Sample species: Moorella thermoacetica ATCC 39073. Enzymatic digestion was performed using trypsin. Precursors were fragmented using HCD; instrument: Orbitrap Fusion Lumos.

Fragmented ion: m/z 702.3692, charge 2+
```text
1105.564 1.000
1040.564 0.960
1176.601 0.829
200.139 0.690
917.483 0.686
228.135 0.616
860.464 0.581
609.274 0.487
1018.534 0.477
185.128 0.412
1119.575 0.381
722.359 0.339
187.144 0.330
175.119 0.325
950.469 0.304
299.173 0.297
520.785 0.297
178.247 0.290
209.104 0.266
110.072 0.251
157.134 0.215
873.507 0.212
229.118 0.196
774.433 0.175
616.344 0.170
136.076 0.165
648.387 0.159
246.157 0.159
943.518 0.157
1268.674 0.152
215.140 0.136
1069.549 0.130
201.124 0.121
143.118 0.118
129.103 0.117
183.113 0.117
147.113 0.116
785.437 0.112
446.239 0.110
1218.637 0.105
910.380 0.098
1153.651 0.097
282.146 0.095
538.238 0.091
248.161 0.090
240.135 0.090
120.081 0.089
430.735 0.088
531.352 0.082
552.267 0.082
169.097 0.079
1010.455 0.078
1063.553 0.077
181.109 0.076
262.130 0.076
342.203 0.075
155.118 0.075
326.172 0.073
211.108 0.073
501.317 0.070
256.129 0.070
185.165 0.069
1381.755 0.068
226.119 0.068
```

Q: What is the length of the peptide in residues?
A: Peptide length = 14 residues.

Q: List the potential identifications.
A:
#1 NLASTGPFGLAEAR, probability 99%

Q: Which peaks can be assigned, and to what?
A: immonium F = 120.08, int LA-CO = 157.13, y1 = 175.12, int LA = 185.13, a2 = 200.14, b2-NH3 = 211.11, b2 = 228.14, y2 = 246.16, int TGP = 256.13, b3-NH3 = 282.15, b3 = 299.17, y8 2+ = 430.74, y4 = 446.24, y6 = 616.34, y8 = 860.46, y9 = 917.48, y10 = 1018.53, y11 = 1105.56, y12 = 1176.60
Likely also present: HAANSGAIIDLPGTHFNLVR (3+), giving b2 = 209.10, y4 = 501.32, b6 = 538.24, b7 = 609.27, y5 = 648.39, b8 = 722.36, y8 = 943.52, b10 = 950.47, y9 = 1040.56, b11 = 1063.55, y10 = 1153.65, y11 = 1268.67, y12 = 1381.76